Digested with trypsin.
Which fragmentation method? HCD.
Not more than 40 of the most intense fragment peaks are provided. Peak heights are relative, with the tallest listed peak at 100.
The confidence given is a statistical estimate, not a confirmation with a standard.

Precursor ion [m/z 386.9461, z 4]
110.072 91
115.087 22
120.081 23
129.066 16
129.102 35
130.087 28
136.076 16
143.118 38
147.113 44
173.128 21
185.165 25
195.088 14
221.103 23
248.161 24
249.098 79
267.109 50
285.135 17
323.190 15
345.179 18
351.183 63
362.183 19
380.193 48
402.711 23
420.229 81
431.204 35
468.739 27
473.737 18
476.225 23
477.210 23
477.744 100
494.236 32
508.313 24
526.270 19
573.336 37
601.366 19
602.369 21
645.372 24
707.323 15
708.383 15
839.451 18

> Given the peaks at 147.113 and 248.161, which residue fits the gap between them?
The separation is 101.048, consistent with threonine (T) at residue mass 101.048.

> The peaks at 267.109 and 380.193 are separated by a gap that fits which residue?
A residue mass of 113.084, that of leucine or isoleucine (L/I), matches the observed gap of 113.084.

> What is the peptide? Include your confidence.
#1 EHLNPN(deam)GHHFLTK, probability 0.99

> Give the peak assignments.
* 110.072 = Imm-H
* 120.081 = Imm-F
* 129.102 = y_1-H2O
* 130.087 = y_1-NH3
* 147.113 = y_1
* 195.088 = int. GH
* 248.161 = y_2
* 249.098 = b_2-H2O
* 267.109 = b_2
* 285.135 = int. HF
* 323.190 = y_5^2+
* 351.183 = y_9^3+
* 362.183 = b_3-H2O
* 380.193 = b_3
* 420.229 = y_7^2+
* 468.739 = y_8-H2O^2+
* 476.225 = b_4-H2O
* 477.210 = b_4-NH3
* 477.744 = y_8^2+
* 494.236 = b_4
* 508.313 = y_4
* 526.270 = y_9^2+
* 645.372 = y_5
* 839.451 = y_7